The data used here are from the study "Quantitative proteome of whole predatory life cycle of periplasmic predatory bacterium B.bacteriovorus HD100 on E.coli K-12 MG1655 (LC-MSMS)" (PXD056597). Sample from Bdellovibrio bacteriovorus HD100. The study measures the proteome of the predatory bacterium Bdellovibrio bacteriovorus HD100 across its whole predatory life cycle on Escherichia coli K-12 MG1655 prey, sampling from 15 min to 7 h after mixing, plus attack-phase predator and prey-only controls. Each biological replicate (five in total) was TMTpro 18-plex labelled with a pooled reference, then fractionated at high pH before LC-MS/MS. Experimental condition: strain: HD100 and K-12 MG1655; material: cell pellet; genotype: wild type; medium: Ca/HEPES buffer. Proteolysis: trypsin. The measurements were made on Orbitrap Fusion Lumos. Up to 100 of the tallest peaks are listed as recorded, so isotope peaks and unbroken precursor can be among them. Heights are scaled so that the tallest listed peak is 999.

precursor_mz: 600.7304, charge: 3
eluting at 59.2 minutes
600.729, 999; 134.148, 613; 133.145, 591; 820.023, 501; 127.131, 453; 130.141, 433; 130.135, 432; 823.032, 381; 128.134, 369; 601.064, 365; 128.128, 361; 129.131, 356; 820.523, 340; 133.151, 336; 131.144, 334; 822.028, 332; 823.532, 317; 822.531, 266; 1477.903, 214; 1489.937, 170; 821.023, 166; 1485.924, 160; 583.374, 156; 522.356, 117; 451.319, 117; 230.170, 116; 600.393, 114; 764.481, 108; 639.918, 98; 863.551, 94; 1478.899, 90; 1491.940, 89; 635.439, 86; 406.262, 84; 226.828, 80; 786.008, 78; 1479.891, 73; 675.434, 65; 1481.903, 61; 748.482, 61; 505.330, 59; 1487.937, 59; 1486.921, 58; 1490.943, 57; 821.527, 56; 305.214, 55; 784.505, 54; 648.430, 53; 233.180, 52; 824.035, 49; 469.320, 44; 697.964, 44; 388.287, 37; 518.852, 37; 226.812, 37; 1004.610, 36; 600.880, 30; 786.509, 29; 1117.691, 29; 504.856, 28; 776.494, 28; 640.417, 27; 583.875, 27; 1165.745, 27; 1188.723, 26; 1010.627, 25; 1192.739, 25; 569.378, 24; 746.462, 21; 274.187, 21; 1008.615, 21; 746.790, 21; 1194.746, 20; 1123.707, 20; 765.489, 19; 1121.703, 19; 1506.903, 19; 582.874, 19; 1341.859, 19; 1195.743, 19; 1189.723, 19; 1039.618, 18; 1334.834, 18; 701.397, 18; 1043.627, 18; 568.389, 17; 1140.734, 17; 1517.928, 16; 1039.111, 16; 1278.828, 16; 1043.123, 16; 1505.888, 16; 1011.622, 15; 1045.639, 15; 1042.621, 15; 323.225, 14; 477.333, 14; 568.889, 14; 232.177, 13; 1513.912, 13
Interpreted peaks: 451.319 is y1 +K[+304.2071]; 522.356 is y2 +A; 635.439 is y3 +L; 764.481 is y4 +E; 863.551 is y5 +V; 648.430 is y6 2+ +K[+304.2071]; 697.964 is y7 2+ +V; 406.262 is b1 +[+304.2071]-T; 505.330 is b2 +V; 469.320 is b3 2+ +K[+304.2071]; 518.852 is b4 2+ +V; 1165.745 is b5 +E; 583.374 is b5 2+; 1278.828 is b6 +L; 639.918 is b6 2+; 675.434 is b7 2+ +A; 477.333 is a2; 600.729 is parent 3+; 305.214 is intact tag; 127.131 is reporter ion; 128.128 is reporter ion; 128.134 is reporter ion; 129.131 is reporter ion; 130.135 is reporter ion; 130.141 is reporter ion; 131.144 is reporter ion; 133.145 is reporter ion; 133.151 is reporter ion; 134.148 is reporter ion; 583.875 is b5 2+ 13C; 601.064 is parent 3+ 13C; 640.417 is b6 2+ 13C; 765.489 is y4 13C
Possible identities:
* [+304.2071]-TVK[+304.2071]VELAK[+304.2071] (almost certain)
Modifications: a TMTpro tag on the N-terminus, a TMTpro tag on K3 and a TMTpro tag on K8
Explained intensity: 59%
Bond coverage: 7 of 7
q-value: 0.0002
Species: Bdellovibrio bacteriovorus
Observed mass: 1799.169 Da
Stretches of unproven order: none